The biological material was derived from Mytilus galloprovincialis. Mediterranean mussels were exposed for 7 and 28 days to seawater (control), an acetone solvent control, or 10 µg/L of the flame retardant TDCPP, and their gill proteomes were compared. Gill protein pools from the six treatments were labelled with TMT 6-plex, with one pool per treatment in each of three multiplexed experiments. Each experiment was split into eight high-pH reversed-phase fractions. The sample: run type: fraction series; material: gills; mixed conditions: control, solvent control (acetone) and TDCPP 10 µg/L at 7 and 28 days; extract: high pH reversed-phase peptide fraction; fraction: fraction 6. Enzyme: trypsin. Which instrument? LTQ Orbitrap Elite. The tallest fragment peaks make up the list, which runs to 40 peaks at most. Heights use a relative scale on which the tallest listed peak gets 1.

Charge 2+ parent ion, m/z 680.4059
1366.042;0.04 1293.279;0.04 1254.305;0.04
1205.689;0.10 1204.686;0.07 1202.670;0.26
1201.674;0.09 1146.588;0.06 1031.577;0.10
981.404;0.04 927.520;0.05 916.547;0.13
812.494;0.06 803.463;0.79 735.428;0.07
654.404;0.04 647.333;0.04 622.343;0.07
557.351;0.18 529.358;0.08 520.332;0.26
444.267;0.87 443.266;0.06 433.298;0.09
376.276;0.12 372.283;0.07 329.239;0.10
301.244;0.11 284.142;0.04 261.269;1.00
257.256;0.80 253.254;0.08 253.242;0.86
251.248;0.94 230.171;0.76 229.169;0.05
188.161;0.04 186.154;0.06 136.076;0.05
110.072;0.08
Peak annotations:
444.267,b2
803.463,y5
230.171,cleaved tag
520.332,y3
557.351,b3
916.547,y6
376.276,y1
301.244,a1
329.239,b1
1031.577,y7
433.298,y2
529.358,a3
927.520,b6
654.404,b4
Proposed peptide: (+229.16)-VDIPWSGK(+229.16) (confidence 0.99)
Modified residues: a TMT 6/10/11-plex tag on the N-terminus and a TMT 6/10/11-plex tag on K8
Molecular formula: C58[13C]8H104N12[15N]2O16
Calculated monoisotopic mass: 1358.7964 Da
Precursor mass error: +0.6 ppm
Explained intensity: 42%
Bond coverage: 7 of 7
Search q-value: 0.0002
From protein: Doublecortin domain-containing protein (MGAL_10B029054, A0A8B6DSZ8)